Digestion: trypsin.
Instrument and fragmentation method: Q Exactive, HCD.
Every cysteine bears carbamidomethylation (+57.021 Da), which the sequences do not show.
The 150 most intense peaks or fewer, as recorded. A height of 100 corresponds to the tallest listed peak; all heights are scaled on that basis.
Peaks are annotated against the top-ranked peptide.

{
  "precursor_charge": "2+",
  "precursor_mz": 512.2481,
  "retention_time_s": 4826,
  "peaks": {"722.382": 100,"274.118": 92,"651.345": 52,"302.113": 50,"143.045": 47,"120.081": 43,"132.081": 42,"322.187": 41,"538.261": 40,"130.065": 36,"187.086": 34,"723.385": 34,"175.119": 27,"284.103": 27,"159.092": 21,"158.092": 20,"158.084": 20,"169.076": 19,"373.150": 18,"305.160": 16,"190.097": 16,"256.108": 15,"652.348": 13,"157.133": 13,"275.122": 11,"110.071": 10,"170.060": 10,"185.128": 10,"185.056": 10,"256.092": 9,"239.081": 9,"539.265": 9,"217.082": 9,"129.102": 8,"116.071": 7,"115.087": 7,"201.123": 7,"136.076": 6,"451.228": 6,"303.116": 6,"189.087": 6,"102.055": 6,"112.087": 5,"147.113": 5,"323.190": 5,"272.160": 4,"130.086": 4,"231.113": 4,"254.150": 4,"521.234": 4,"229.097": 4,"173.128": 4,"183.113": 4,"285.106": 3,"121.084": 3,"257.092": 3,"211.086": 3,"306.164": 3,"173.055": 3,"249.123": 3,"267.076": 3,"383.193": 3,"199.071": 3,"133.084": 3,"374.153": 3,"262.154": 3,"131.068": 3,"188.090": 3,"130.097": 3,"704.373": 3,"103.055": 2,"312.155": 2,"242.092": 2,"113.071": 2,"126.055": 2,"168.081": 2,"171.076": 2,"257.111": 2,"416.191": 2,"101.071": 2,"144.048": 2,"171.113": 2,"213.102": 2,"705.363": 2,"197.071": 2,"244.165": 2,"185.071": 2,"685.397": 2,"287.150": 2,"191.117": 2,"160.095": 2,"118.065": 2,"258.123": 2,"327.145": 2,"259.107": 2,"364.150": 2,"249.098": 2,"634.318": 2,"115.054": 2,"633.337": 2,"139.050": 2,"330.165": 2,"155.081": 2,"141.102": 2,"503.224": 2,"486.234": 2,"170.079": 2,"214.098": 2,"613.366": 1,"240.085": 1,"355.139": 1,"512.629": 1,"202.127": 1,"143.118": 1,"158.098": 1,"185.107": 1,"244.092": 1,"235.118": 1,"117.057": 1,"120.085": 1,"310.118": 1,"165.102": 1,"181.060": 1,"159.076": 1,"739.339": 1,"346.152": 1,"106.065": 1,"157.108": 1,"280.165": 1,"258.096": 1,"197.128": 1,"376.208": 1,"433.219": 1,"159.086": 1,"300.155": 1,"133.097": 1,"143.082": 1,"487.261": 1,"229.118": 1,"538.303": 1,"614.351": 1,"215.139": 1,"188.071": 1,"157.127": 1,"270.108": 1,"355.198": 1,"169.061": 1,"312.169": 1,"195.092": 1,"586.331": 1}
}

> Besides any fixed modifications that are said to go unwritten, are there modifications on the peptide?
Modifications to report: none.

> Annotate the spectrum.
  175.119 y1 +R
  322.187 y2 +F
  451.228 y3 +E
  538.261 y4 +S
  651.345 y5 +L
  722.382 y6 +A
  302.113 b2 +DW
  373.150 b3 +A
  486.234 b4 +L
  157.108 y1-H2O
  158.092 y1-NH3
  305.160 y2-NH3
  433.219 y3-H2O
  521.234 y4-NH3
  633.337 y5-H2O
  634.318 y5-NH3
  704.373 y6-H2O
  284.103 b2-H2O
  355.139 b3-H2O
  274.118 a2
  157.133 int AL-CO
  173.128 int LS-CO
  183.113 int LS-H2O
  185.128 int AL
  189.087 int SE-CO
  199.071 int SE-H2O
  201.123 int LS
  217.082 int SE
  254.150 int ALS-H2O
  258.123 int WA
  272.160 int ALS
  312.155 int LSE-H2O
  330.165 int LSE
  364.150 int SEF
  102.055 Imm-E
  112.087 Imm-R-NH3
  120.081 Imm-F
  159.092 Imm-W
  121.084 Imm-F 13C
  160.095 Imm-W 13C
  202.127 int LS 13C
  275.122 a2 13C
  285.106 b2-H2O 13C
  303.116 b2 13C
  306.164 y2-NH3 13C
  323.190 y2 13C
  374.153 b3 13C
  539.265 y4 13C
  652.348 y5 13C
  723.385 y6 13C

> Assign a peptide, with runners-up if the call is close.
DWALSEFR - 99%

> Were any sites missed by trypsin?
Zero.

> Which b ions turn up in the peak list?
b2, b3 and b4.

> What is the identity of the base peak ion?
mz=722.382; ion=y6; description=the last 6 residues (ALSEFR), charge 1+

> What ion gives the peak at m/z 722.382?
What appears at m/z 722.382 is y6, namely the last 6 residues (ALSEFR), charge 1+.